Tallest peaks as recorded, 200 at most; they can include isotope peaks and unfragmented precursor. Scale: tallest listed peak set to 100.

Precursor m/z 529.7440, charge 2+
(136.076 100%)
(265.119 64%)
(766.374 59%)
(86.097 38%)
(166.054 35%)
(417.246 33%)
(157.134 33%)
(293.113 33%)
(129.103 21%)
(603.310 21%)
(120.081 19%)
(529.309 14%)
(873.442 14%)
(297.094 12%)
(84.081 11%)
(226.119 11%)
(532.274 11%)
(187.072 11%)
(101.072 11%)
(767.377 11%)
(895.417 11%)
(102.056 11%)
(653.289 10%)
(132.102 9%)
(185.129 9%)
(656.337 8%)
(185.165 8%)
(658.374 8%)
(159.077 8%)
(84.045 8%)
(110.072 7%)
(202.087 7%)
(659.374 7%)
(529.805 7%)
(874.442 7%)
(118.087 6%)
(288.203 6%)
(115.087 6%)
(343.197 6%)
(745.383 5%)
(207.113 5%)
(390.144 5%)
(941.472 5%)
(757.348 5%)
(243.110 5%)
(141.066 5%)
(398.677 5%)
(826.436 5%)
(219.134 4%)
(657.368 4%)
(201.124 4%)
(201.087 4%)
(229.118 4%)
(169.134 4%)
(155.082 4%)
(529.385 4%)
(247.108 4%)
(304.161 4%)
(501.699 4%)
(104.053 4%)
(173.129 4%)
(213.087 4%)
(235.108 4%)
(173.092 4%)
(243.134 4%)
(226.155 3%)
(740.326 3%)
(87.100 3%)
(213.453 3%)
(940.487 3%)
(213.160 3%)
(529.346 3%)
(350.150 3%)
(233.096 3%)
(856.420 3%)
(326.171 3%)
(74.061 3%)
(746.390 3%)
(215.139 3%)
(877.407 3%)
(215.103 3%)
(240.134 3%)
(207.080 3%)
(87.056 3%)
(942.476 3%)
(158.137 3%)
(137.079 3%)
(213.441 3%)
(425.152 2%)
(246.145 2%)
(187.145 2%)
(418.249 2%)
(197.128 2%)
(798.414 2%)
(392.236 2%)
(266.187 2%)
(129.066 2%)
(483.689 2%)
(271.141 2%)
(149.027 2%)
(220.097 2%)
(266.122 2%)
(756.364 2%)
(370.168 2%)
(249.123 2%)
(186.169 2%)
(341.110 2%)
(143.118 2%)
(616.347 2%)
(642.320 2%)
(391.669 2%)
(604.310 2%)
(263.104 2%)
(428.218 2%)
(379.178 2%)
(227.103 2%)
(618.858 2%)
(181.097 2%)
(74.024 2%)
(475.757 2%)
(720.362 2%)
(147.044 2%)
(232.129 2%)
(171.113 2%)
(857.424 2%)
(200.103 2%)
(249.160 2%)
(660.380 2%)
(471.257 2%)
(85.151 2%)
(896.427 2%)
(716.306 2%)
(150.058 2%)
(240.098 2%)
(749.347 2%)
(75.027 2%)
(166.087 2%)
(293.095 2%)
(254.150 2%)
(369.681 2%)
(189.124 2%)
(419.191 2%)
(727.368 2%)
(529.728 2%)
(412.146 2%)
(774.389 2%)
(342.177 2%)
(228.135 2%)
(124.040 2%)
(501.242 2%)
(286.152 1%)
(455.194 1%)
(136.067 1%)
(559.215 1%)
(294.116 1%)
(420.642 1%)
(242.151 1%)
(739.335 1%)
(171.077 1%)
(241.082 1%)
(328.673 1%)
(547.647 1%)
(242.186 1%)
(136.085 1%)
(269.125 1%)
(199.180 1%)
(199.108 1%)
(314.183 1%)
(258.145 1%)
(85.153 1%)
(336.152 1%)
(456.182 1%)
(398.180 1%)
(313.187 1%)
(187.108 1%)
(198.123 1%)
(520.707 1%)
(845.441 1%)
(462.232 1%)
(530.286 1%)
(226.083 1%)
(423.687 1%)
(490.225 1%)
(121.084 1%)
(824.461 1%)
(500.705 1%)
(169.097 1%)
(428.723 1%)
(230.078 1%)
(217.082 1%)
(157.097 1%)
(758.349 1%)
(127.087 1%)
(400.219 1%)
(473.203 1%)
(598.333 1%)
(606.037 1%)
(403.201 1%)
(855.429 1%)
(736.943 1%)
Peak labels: 84.045 -> immonium E-H2O | 86.097 -> immonium L/I | 87.100 -> immonium L/I 13C | 102.056 -> immonium E | 132.102 -> y1 | 136.076 -> immonium Y | 137.079 -> immonium Y 13C | 159.077 -> internal AD-CO | 187.072 -> internal AD | 207.113 -> internal YA-CO | 235.108 -> internal YA | 265.119 -> a2 | 266.122 -> a2 13C | 286.152 -> internal ER | 288.203 -> y2 | 293.113 -> b2 | 294.116 -> b2 13C | 400.219 -> y3-NH3 | 417.246 -> y3 | 418.249 -> y3 13C | 455.194 -> b7-H2O^2+ | 456.182 -> b3 | 532.274 -> y4 | 603.310 -> y5 | 604.310 -> y5 13C | 749.347 -> y6-NH3 | 766.374 -> y6 | 767.377 -> y6 13C | 877.407 -> y7-H2O | 895.417 -> y7 | 896.427 -> y7 13C
Interpretation: YEYADERL (prob. 99%)
Elemental formula: C47H67N11O17; Calculated mass: 1057.4716 Da; Error: +1.7 ppm; Explained intensity: 43%; Bonds covered: 7 of 7; Observed mass: 1057.473 Da; Order taken from the database: none

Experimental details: Derived from Homo sapiens. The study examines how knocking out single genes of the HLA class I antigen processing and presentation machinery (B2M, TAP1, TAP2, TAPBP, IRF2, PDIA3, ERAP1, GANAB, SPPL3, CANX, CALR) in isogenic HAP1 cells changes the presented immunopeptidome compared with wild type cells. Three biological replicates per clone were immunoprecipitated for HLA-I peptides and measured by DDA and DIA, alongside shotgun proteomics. Sample details: strain: HAP1; material: cultured cells; extract: HLA class I immunopeptides (W6/32 immunoprecipitation). The peptides were measured without protease digestion. These are HCD spectra acquired on Q Exactive HF.